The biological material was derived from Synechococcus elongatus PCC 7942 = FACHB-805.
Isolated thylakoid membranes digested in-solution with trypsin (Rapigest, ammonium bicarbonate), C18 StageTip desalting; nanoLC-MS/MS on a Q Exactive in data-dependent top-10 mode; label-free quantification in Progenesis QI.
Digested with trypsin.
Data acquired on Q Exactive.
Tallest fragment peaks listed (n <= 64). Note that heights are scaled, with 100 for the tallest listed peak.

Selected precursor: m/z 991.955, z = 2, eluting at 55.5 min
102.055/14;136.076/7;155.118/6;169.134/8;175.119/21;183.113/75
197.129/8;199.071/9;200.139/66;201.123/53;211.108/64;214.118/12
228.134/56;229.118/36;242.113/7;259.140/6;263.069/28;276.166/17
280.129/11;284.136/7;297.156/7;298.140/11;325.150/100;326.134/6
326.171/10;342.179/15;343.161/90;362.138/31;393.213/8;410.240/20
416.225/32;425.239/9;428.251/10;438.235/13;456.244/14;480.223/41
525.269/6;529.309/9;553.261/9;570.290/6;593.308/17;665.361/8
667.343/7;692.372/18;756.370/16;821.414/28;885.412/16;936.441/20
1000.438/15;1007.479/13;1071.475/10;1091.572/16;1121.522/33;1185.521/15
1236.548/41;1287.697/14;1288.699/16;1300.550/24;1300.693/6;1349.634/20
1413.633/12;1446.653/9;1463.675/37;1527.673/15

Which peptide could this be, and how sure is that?
EVNINLDNADEYIGM[Oxidation]TR
Match confidence: 0.90

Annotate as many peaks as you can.
175.119 (y1), 276.166 (y2), 480.223 (y4), 593.308 (y5), 756.370 (y6), 885.412 (y7), 1000.438 (y8), 1071.475 (y9), 1185.521 (y10), 1300.550 (y11), 1413.633 (y12), 1527.673 (y13), 229.118 (b2), 343.161 (b3), 456.244 (b4), 570.290 (b5), 259.140 (y2-NH3), 416.225 (y4-CH4SO), 529.309 (y5-CH4SO), 692.372 (y6-CH4SO), 821.414 (y7-CH4SO), 936.441 (y8-CH4SO), 1007.479 (y9-CH4SO), 1121.522 (y10-CH4SO), 1236.548 (y11-CH4SO), 1349.634 (y12-CH4SO), 1463.675 (y13-CH4SO), 211.108 (b2-H2O), 325.150 (b3-H2O), 326.134 (b3-NH3), 438.235 (b4-H2O), 553.261 (b5-NH3), 665.361 (b6-H2O), 102.055 (a1), 201.123 (a2), 428.251 (a4), 200.139 (internal NI-CO), 214.118 (internal VN), 228.134 (internal NI), 342.179 (internal NIN), 136.076 (immonium Y)